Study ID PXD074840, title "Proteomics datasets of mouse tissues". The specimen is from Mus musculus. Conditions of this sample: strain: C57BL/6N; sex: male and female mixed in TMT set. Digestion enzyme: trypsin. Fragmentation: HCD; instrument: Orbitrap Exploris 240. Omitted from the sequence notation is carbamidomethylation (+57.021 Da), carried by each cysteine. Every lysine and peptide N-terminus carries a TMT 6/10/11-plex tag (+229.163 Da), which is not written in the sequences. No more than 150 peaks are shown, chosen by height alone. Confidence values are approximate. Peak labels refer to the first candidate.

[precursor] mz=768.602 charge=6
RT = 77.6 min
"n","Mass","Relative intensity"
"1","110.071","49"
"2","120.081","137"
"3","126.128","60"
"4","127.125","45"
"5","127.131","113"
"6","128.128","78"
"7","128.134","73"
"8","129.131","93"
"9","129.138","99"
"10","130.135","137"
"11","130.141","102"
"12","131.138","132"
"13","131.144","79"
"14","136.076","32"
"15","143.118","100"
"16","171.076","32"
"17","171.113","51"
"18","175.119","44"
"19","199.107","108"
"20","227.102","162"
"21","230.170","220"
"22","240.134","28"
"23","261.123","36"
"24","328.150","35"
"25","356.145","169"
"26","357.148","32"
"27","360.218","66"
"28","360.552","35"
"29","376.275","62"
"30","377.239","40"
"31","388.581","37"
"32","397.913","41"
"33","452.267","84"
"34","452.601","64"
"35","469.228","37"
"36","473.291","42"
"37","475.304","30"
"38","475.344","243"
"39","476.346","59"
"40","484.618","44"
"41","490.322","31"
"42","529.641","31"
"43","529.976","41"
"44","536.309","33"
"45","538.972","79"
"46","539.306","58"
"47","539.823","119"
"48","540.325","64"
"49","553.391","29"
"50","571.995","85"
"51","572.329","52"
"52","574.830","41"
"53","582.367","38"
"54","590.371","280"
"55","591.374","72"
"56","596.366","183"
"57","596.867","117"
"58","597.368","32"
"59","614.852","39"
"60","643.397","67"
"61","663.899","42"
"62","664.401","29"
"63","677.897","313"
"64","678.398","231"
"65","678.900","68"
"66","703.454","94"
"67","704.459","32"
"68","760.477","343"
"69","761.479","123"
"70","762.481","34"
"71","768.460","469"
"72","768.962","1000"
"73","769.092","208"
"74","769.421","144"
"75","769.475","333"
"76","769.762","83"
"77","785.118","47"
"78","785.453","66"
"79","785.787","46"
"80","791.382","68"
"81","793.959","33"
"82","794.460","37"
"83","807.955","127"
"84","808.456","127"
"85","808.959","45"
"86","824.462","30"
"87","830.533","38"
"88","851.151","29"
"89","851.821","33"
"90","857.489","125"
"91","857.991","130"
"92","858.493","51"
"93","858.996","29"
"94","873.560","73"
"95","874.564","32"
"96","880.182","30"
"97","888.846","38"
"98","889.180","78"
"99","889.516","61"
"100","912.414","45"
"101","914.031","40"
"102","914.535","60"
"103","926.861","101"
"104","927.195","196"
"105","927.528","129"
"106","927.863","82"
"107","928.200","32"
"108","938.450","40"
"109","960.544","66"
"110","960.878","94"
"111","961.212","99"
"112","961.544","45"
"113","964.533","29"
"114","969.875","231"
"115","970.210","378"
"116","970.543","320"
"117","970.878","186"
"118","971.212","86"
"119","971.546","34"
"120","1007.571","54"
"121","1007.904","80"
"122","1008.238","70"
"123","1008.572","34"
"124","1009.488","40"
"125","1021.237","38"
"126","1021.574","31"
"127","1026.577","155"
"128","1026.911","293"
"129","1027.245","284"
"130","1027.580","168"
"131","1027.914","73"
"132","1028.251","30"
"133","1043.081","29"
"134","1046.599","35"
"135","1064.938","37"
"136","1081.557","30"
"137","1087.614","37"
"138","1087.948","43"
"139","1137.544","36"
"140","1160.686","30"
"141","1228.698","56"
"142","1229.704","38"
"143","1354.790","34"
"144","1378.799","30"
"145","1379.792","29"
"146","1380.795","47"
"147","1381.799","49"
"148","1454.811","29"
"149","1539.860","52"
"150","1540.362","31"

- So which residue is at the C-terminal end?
  V, valine.

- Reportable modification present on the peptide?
  Negative.

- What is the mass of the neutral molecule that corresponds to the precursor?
  4605.568 Da, from (m/z − 1.00728) × 6.

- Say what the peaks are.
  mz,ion
475.344,y(2) +KV
590.371,y(3) +D
703.454,y(4) +L
760.477,y(5) +G
873.560,y(6) +L
1228.698,y(9) +PEE
614.852,y(9)++
475.304,b(5)++
539.823,b(6)++ +E
360.218,b(6)+++
596.366,b(7)++ +I
397.913,b(7)+++
1354.790,b(8) +Y
677.897,b(8)++
452.267,b(8)+++
484.618,b(9)+++ +P
807.955,b(10)++ +Y
538.972,b(10)+++
857.489,b(11)++ +V
571.995,b(11)+++
914.031,b(12)++ +I
785.118,b(16)+++
851.151,b(18)+++ +PT
888.846,b(19)+++ +L
926.861,b(20)+++ +N
969.875,b(21)+++ +E
1007.571,b(22)+++ +L
1026.577,b(23)+++ +G
143.118,internal-LG-CO
171.113,internal-LG
199.107,internal-PT
227.102,internal-PE
261.123,internal-YP
328.150,internal-TPE
356.145,internal-PEE
469.228,internal-PEEL
473.291,internal-DK
643.397,internal-GLDK
110.071,imm. H
136.076,imm. Y
230.170,intact tag
126.128,reporter ion
127.125,reporter ion
127.131,reporter ion
128.128,reporter ion
128.134,reporter ion
129.131,reporter ion
129.138,reporter ion
130.135,reporter ion
130.141,reporter ion
131.138,reporter ion
131.144,reporter ion
357.148,internal-PEE iso1
360.552,b(6)+++ iso1
452.601,b(8)+++ iso1
476.346,y(2) iso1
539.306,b(10)+++ iso1
540.325,b(6)++ iso1
572.329,b(11)+++ iso1
591.374,y(3) iso1
596.867,b(7)++ iso1
597.368,b(7)++ iso2
678.398,b(8)++ iso1
678.900,b(8)++ iso2
704.459,y(4) iso1
761.479,y(5) iso1
762.481,y(5) iso2
785.453,b(16)+++ iso1
785.787,b(16)+++ iso2
808.456,b(10)++ iso1
808.959,b(10)++ iso2
857.991,b(11)++ iso1
858.493,b(11)++ iso2
858.996,b(11)++ iso3
874.564,y(6) iso1
889.180,b(19)+++ iso1
889.516,b(19)+++ iso2
914.535,b(12)++ iso1
927.195,b(20)+++ iso1
927.528,b(20)+++ iso2
927.863,b(20)+++ iso3
970.210,b(21)+++ iso1
970.543,b(21)+++ iso2
970.878,b(21)+++ iso3
1007.904,b(22)+++ iso1
1008.238,b(22)+++ iso2
1008.572,b(22)+++ iso3
1026.911,b(23)+++ iso1
1027.245,b(23)+++ iso2
1027.580,b(23)+++ iso3
1229.704,y(9) iso1

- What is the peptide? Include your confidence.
  AGPHKEIYPYVIQELRPTLNELGISTPEELGLDKV
Match probability: 99%

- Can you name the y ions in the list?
  y2, y3, y4, y5, y6 and y9.

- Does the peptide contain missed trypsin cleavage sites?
  2, after K5 and K34.

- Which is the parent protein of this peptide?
  Cytochrome c oxidase subunit 5A, mitochondrial (Cox5a, P12787), residues 112 to 146.

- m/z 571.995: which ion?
  The peak at m/z 571.995 is b(11)+++: the first 11 residues (AGPHKEIYPYV), charge 3+.